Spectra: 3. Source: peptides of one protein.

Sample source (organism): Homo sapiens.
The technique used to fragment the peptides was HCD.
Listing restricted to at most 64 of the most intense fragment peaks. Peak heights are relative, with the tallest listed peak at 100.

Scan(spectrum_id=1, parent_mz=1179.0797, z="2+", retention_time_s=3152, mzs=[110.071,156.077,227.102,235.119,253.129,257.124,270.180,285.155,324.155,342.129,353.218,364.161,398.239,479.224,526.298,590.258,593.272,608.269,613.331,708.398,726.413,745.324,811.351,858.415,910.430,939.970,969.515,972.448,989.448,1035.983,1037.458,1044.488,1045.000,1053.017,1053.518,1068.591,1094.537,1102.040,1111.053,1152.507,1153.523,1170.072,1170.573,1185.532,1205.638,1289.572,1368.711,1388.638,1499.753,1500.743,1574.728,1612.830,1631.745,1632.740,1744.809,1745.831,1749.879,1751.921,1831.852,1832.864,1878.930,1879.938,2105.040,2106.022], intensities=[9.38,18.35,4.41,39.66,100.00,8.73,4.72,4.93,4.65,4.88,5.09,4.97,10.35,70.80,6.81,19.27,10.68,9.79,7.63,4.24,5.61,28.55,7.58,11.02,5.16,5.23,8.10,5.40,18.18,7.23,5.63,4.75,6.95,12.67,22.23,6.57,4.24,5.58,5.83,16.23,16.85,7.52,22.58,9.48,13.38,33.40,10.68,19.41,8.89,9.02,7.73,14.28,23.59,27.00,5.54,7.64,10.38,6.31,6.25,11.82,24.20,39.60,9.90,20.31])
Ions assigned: 156.077 y(1)+ +H | 253.129 y(2)+ +P | 479.224 y(4)+ +PE | 608.269 y(5)+ +E | 745.324 y(6)+ +H | 858.415 y(7)+ +I | 989.448 y(8)+ +M | 1152.507 y(9)+ +Y | 1289.572 y(10)+ +H | 1388.638 y(11)+ +V | 1574.728 y(12)+ +W | 1631.745 y(13)+ +G | 1744.809 y(14)+ +L | 1831.852 y(15)+ +S | 1044.488 y(17)++ +QQ | 270.180 b(3)+ +LGV | 398.239 b(4)+ +Q | 526.298 b(5)+ +Q | 613.331 b(6)+ +S | 726.413 b(7)+ +L | 969.515 b(9)+ +GW | 1068.591 b(10)+ +V | 1205.638 b(11)+ +H | 1368.711 b(12)+ +Y | 1499.753 b(13)+ +M | 1612.830 b(14)+ +I | 1749.879 b(15)+ +H | 1878.930 b(16)+ +E | 939.970 b(16)++ | 2105.040 b(18)+ +PE | 1053.017 b(18)++ | 235.119 y(2)-H2O+ | 364.161 y(3)-H2O+ | 590.258 y(5)-H2O+ | 1035.983 y(17)-NH3++ | 708.398 b(7)-H2O+ | 1170.072 precursor-H2O++ | 1170.573 precursor-NH3++ | 227.102 internal-EP | 257.124 internal-QQ | 285.155 internal-GVQ | 324.155 internal-PEP | 110.071 imm. H | 1053.518 b(18)++ isotope | 1500.743 b(13)+ isotope | 1632.740 y(13)+ isotope | 1832.864 y(15)+ isotope | 1879.938 b(16)+ isotope
Peptide: LGVQQSLGWVHYMIHEPEPH
Estimated probability: 99%

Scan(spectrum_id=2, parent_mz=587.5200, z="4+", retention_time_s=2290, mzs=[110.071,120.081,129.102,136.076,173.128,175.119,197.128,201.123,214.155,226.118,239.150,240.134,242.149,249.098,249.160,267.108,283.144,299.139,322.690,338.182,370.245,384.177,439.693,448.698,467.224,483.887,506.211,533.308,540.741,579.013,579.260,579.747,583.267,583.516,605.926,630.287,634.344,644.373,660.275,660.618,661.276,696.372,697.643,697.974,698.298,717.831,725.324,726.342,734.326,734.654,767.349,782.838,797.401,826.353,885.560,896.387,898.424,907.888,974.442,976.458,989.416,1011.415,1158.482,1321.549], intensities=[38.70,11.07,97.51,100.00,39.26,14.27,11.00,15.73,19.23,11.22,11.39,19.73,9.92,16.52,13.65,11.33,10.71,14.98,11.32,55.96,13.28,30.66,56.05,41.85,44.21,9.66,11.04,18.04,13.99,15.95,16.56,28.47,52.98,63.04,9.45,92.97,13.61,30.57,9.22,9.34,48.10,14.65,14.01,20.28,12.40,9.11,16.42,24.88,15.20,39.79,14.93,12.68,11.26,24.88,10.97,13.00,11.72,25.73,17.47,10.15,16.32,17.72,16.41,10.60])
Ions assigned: 175.119 y(1)+ +R | 338.182 y(2)+ +Y | 467.224 y(3)+ +E | 630.287 y(4)+ +Y | 767.349 y(5)+ +H | 384.177 y(5)++ | 896.387 y(6)+ +E | 448.698 y(6)++ | 1011.415 y(7)+ +D | 506.211 y(7)++ | 1158.482 y(8)+ +F | 579.747 y(8)++ | 1321.549 y(9)+ +Y | 661.276 y(9)++ | 725.324 y(10)++ +K | 483.887 y(10)+++ | 782.838 y(11)++ +D | 826.353 y(12)++ +S | 907.888 y(13)++ +Y | 989.416 y(14)++ +Y | 697.643 y(15)+++ +I | 370.245 b(3)+ +KQI | 533.308 b(4)+ +Y | 696.372 b(5)+ +Y | 898.424 b(7)+ +SD | 726.342 b(11)++ | 439.693 y(6)-H2O++ | 239.150 b(2)-H2O+ | 240.134 b(2)-NH3+ | 120.081 b(2)-H2O++ | 717.831 b(11)-NH3++ | 583.267 precursor-NH3++++ | 214.155 internal-QI-CO | 242.149 internal-QI | 249.098 internal-EH-H2O | 267.108 internal-EH | 110.071 imm. H | 136.076 imm. Y | 583.516 precursor-NH3++++ isotope | 697.974 y(15)+++ isotope
Peptide: KQIYYSDKYFDEHYEYR
Estimated probability: 99%

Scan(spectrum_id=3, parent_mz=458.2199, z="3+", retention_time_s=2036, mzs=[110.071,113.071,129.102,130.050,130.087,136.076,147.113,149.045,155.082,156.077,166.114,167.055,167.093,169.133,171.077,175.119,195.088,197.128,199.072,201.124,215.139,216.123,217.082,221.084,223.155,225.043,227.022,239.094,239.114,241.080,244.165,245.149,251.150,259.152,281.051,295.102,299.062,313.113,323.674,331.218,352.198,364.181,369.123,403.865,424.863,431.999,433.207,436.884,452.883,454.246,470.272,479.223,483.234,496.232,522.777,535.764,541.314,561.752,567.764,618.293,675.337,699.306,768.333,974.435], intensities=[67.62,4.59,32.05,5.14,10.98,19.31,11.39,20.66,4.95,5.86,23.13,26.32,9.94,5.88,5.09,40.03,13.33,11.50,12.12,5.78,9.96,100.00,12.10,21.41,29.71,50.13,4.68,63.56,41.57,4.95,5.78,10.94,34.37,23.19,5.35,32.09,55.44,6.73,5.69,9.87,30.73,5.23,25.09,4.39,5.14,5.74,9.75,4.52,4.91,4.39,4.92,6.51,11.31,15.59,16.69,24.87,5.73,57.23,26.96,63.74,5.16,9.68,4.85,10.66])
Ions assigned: 175.119 y(1)+ +R | 331.218 y(2)+ +R | 166.114 y(2)++ | 259.152 y(3)++ +W | 323.674 y(4)++ +E | 496.232 y(7)++ +SEE | 561.752 y(8)++ +M | 618.293 y(9)++ +L | 251.150 b(2)+ +HL | 974.435 y(7)-NH3+ | 364.181 b(3)-H2O+ | 223.155 a(2)+ | 110.071 imm. H
Peptide: HLMSEEEWRR
Estimated probability: 99%

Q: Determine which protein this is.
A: Cyclin-dependent kinases regulatory subunit 2 (CKS2, P33552).

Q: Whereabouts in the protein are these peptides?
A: KQIYYSDKYFDEHYEYR (4-20), HLMSEEEWRR (36-45), LGVQQSLGWVHYMIHEPEPH (46-65).

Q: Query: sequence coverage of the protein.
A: Together they cover 47 out of 79 residues (59%).